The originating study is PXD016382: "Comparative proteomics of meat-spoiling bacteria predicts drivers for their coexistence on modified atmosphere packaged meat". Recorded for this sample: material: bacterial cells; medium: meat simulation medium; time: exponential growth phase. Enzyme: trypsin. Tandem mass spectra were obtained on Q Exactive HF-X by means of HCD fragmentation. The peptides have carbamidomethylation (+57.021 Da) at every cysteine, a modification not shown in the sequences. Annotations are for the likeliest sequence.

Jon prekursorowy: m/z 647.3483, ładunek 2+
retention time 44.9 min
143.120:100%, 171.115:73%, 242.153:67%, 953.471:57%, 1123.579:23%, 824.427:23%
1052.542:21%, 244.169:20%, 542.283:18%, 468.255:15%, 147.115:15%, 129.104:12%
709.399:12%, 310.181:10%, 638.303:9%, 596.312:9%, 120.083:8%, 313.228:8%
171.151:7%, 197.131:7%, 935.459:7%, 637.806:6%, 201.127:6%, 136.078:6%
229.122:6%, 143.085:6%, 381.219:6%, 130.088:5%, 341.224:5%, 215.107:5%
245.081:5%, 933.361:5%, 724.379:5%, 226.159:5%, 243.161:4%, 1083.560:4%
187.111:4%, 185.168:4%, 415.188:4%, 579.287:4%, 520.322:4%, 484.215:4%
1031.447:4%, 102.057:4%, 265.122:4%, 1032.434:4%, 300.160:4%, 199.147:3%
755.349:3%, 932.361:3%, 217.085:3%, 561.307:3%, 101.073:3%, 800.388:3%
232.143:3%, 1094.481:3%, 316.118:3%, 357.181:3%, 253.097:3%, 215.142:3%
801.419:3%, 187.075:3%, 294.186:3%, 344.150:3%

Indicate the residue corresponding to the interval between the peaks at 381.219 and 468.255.
Measured gap 87.036 versus residue mass 87.032: a match to serine (S).

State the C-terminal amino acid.
K, that is, lysine.

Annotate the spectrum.
147.115 = y1 +K, 310.181 = y2 +Y, 381.219 = y3 +A, 468.255 = y4 +S, 596.312 = y5 +Q, 709.399 = y6 +L, 824.427 = y7 +D, 953.471 = y8 +E, 1052.542 = y9 +V, 1123.579 = y10 +A, 171.115 = b2 +GI, 242.153 = b3 +A, 341.224 = b4 +V, 129.104 = y1-H2O, 130.088 = y1-NH3, 579.287 = y5-NH3, 935.459 = y8-H2O, 143.120 = a2, 313.228 = a4, 201.127 = int VE-CO, 217.085 = int ED-CO, 229.122 = int VE, 245.081 = int ED, 300.160 = int AVE, 344.150 = int VED, 357.181 = int DLQ, 415.188 = int AVED, 101.073 = imm. Q, 102.057 = imm. E, 136.078 = imm. Y

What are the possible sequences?
- GIAVEDLQSAYK, 99%

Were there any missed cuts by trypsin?
Missed cleavages: none.

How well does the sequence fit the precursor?
Since the calculated m/z is 647.3379, the error works out to +16.1 ppm.

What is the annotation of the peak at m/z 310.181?
The annotation at m/z 310.181 is y2, which stands for the last 2 residues (YK), charge 1+.

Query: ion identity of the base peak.
mz=143.120; ion=a2; description=the first 2 residues (GI), charge 1+, minus CO